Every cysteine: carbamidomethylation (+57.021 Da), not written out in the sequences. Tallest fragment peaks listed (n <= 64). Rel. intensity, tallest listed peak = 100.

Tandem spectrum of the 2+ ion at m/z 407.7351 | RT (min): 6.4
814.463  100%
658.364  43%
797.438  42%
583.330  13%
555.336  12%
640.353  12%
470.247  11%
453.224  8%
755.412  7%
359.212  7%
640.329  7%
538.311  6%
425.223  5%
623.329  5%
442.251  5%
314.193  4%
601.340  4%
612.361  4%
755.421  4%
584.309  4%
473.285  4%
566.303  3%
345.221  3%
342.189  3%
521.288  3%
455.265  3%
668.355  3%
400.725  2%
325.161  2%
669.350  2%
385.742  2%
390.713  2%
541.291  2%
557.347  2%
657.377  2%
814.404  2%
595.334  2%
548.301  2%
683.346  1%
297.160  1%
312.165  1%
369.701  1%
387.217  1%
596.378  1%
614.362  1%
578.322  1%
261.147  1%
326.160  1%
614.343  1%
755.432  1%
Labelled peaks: b6-NH3++ (312.165), a3 (314.193), b3-NH3 (325.161), b3 (342.189), y3 (345.221), a4 (442.251), b4-NH3 (453.224), b4 (470.247), y4 (473.285), a5 (555.336), b5-NH3 (566.303), b5 (583.330), y5 (601.340), a6 (612.361), b6-NH3 (623.329), b6 (640.353), y6 (658.364), precursor (814.463)
Best hit: RGQQLGR
Reliability: almost certain
Calculated monoisotopic mass: 813.4569 Da
Explained intensity: 66%
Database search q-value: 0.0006
Protein match: Riboflavin biosynthesis protein (CCNA_00740, A0A0H3C659)
Position in protein: 199-205
Species: Caulobacter vibrioides
Precursor neutral mass: 813.456 Da
Order taken from the database: none

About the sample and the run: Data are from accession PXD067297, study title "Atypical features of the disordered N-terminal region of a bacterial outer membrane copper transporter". The sample comes from Caulobacter vibrioides NA1000. The enzyme used for digestion was trypsin. The measurements were made on timsTOF Pro.